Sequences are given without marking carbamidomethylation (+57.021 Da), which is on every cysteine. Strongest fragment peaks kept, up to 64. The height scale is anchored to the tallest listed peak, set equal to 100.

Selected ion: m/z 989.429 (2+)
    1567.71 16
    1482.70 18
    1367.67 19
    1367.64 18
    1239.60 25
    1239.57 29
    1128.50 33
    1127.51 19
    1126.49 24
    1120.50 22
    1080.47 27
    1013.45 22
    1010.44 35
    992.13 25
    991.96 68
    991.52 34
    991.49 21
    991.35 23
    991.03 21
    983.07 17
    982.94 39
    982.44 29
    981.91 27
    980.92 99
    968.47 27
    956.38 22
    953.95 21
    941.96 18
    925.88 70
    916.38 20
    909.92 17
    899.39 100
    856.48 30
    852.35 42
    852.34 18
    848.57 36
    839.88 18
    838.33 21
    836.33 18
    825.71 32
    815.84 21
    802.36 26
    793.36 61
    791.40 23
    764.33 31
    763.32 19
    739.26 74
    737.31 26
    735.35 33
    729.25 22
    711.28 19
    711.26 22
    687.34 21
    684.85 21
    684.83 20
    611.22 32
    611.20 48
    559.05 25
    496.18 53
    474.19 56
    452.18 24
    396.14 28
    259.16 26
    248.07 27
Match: CSFTDGALVQHQEWDGK
Match confidence: 98%
Modified residues: only the fixed ones | Molecular formula: C85H124N24O29S | Share of listed intensity explained: 29% | Bond coverage: 8 of 16 | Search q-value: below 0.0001 | Neutral mass: 1976.843 Da | Peptide ends: one end was not made by the enzyme | Order taken from the database: C1-S2, F3-T4, G6-A7, V9-Q10, H11-E13, W14-G16
Fragment matches:
    1567.71 16 = ?
    1482.70 18 = y(13)
    1367.67 19 = y(12)
    1367.64 18 = ?
    1239.60 25 = y(10)
    1239.57 29 = ?
    1128.50 33 = ?
    1127.51 19 = ?
    1126.49 24 = ?
    1120.50 22 = ?
    1080.47 27 = ?
    1013.45 22 = ?
    1010.44 35 = y(8)-17
    992.13 25 = ?
    991.96 68 = ?
    991.52 34 = ?
    991.49 21 = ?
    991.35 23 = ?
    991.03 21 = ?
    983.07 17 = ?
    982.94 39 = ?
    982.44 29 = ?
    981.91 27 = ?
    980.92 99 = parent-17^2+
    968.47 27 = ?
    956.38 22 = ?
    953.95 21 = ?
    941.96 18 = ?
    925.88 70 = ?
    916.38 20 = b(16)^2+
    909.92 17 = ?
    899.39 100 = y(7)
    856.48 30 = ?
    852.35 42 = b(8)
    852.34 18 = ?
    848.57 36 = ?
    839.88 18 = ?
    838.33 21 = ?
    836.33 18 = ?
    825.71 32 = ?
    815.84 21 = ?
    802.36 26 = ?
    793.36 61 = ?
    791.40 23 = ?
    764.33 31 = ?
    763.32 19 = ?
    739.26 74 = b(7)
    737.31 26 = b(13)^2+
    735.35 33 = ?
    729.25 22 = ?
    711.28 19 = ?
    711.26 22 = ?
    687.34 21 = ?
    684.85 21 = ?
    684.83 20 = ?
    611.22 32 = b(5)
    611.20 48 = ?
    559.05 25 = ?
    496.18 53 = b(4)
    474.19 56 = ?
    452.18 24 = ?
    396.14 28 = ?
    259.16 26 = ?
    248.07 27 = b(2)

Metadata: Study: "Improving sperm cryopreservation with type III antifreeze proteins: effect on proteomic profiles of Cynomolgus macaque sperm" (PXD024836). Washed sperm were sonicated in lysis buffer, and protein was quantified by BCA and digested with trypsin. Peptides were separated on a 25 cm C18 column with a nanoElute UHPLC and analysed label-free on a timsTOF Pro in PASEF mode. Sample conditions: organism: Macaca fascicularis; material: sperm. The proteins underwent trypsin digestion. MS used: timsTOF Pro.